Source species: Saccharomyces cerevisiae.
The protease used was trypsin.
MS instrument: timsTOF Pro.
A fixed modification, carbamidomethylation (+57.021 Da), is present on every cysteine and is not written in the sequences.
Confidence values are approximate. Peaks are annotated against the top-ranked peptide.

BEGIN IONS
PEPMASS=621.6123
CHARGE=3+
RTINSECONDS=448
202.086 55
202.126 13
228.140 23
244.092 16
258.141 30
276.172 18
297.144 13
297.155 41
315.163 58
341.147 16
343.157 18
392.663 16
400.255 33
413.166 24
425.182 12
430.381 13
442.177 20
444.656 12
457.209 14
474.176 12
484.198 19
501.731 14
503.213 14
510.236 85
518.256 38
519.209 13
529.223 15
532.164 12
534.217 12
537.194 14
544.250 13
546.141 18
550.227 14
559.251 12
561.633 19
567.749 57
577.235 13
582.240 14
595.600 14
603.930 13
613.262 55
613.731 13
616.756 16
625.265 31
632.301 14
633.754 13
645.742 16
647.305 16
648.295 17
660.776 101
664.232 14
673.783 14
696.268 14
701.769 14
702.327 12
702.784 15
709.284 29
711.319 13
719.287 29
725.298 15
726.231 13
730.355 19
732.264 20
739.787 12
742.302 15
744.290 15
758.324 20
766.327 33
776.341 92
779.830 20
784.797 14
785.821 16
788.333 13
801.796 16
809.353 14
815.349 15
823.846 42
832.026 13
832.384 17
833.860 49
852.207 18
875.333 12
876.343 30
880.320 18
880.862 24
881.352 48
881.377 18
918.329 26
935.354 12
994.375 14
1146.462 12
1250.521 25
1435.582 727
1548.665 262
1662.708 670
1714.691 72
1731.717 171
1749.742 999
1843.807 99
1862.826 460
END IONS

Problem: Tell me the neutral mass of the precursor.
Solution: The neutral mass is 1861.815 Da, from (m/z − 1.00728) × 3.

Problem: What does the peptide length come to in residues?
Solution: Its length is 16 residues.

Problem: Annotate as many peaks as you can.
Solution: [(244.092, "internal EN"), (297.155, "b3-H2O"), (315.163, "b3"), (510.236, "y8^2"), (518.256, "y4"), (544.250, "b10^2"), (567.749, "y9^2"), (625.265, "y10^2"), (647.305, "y5"), (660.776, "y11^2"), (709.284, "y12-H2O^2"), (758.324, "y6-H2O"), (766.327, "y13-NH3^2"), (776.341, "y6"), (785.821, "b14-H2O^2"), (1435.582, "y12"), (1548.665, "y13"), (1662.708, "y14"), (1731.717, "y15-H2O"), (1749.742, "y15"), (1862.826, "precursor")]

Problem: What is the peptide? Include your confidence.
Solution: {"ISNIDADDDKEENEQK": "very strong, 99%"}